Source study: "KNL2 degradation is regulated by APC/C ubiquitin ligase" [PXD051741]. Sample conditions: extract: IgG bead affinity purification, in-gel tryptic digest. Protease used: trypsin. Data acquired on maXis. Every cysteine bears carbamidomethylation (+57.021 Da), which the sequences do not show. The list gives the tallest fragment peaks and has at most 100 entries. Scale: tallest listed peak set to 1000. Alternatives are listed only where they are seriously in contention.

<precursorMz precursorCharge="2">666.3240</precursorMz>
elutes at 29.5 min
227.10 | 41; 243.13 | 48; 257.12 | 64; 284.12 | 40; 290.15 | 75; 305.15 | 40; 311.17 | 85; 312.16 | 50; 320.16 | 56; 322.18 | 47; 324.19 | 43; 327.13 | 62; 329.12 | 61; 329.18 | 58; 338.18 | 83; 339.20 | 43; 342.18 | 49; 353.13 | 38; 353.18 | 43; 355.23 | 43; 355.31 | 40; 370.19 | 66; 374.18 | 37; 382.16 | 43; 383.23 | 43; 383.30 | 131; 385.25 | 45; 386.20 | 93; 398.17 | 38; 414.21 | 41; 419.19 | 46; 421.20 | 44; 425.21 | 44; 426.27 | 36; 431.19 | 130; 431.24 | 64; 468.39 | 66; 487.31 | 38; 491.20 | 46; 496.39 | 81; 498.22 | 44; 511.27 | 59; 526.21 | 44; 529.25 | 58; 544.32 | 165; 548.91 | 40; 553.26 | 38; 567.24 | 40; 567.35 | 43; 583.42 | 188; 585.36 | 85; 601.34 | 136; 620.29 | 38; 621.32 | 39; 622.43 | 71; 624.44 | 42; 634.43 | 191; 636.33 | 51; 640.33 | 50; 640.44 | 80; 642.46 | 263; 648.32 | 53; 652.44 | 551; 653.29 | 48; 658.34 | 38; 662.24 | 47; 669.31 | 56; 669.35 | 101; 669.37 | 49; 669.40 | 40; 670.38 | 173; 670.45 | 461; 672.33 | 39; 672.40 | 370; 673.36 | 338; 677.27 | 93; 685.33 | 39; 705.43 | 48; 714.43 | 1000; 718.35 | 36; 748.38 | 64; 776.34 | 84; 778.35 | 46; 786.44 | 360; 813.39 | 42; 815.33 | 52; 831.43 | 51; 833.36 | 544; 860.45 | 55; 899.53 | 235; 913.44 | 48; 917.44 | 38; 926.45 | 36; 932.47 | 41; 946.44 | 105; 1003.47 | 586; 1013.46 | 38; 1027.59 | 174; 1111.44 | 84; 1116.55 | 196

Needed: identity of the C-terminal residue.
Arginine, written R.

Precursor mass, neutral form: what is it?
Neutral mass: 1330.633 Da; formula: (m/z − 1.00728) × 2.

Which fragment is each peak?
1003.47 = y9, 833.36 = y7, 1116.55 = y10, 946.44 = y8, 386.20 = b4, 677.27 = y5, 311.17 = b3-H2O, 776.34 = y6, 290.15 = y2, 329.18 = b3, 312.16 = b3-NH3, 419.19 = y3

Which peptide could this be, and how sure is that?
NTIGIGVEEEDR
Confidence: 0.99

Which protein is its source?
Protein STABILIZED1 (STA1, Q9ZT71), residues 613 to 624; it is shared, with other genes numbering 4.

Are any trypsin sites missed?
No missed sites.

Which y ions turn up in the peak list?
y2, y3, y5, y6, y7, y8, y9 and y10.

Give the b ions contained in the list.
b3 and b4.